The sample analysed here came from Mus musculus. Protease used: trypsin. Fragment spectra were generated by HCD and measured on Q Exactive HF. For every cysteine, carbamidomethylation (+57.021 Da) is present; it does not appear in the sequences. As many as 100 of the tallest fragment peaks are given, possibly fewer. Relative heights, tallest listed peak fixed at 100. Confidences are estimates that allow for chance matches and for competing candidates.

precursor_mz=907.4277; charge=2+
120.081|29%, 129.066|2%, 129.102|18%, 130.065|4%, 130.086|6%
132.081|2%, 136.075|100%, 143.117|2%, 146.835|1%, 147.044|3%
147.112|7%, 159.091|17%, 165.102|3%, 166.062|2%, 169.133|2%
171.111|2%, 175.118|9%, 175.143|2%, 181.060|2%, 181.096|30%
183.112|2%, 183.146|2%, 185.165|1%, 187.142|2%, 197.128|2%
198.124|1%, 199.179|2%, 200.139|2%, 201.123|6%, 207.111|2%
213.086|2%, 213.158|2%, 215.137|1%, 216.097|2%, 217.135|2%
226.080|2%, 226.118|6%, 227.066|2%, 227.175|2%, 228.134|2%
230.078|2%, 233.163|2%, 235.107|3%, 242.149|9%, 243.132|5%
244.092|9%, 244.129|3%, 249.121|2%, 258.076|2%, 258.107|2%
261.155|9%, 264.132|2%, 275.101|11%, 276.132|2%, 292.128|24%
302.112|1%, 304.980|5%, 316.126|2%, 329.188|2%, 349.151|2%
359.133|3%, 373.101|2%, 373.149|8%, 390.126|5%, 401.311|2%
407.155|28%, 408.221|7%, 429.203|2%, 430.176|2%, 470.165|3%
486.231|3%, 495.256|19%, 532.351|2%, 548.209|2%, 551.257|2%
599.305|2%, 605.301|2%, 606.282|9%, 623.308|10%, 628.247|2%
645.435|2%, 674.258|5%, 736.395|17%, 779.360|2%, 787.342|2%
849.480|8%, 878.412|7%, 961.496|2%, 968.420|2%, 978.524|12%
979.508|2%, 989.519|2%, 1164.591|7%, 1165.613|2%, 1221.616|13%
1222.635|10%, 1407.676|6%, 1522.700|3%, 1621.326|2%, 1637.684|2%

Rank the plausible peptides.
1) YQDWGWEILQSFNK (secure)

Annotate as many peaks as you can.
| m/z | ion |
|---|---|
| 120.08 | F immonium |
| 129.10 | y1-H2O+ |
| 130.09 | y1-NH3+ |
| 136.08 | Y immonium |
| 147.11 | y1+ |
| 159.09 | W immonium |
| 199.18 | int(IL-CO) |
| 207.11 | int(SF-CO) |
| 215.14 | int(EI-CO) |
| 216.10 | int(QS) |
| 227.18 | int(IL) |
| 235.11 | int(SF) |
| 242.15 | int(LQ) |
| 243.13 | int(EI) |
| 244.09 | int(QD) |
| 244.13 | y2-NH3+ |
| 261.16 | y2+ |
| 264.13 | a2+ |
| 275.10 | b2-NH3+ |
| 292.13 | b2+ |
| 302.11 | int(DW) |
| 316.13 | int(WE) |
| 349.15 | int(SFN) |
| 359.13 | int(DWG) |
| 373.15 | int(GWE) |
| 390.13 | b3-NH3+ |
| 407.16 | b3+ |
| 408.22 | y3+ |
| 486.23 | int(GWEI) |
| 495.26 | y4+ |
| 605.30 | y5-H2O+ |
| 606.28 | y5-NH3+ |
| 623.31 | y5+ |
| 736.40 | y6+ |
| 849.48 | y7+ |
| 961.50 | y8-NH3+ |
| 978.52 | y8+ |
| 1164.59 | y9+ |
| 1221.62 | y10+ |

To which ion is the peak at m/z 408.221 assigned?
m/z 408.221 is assigned as y3+, that is, the last 3 residues (FNK), charge 1+.

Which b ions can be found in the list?
b2 and b3.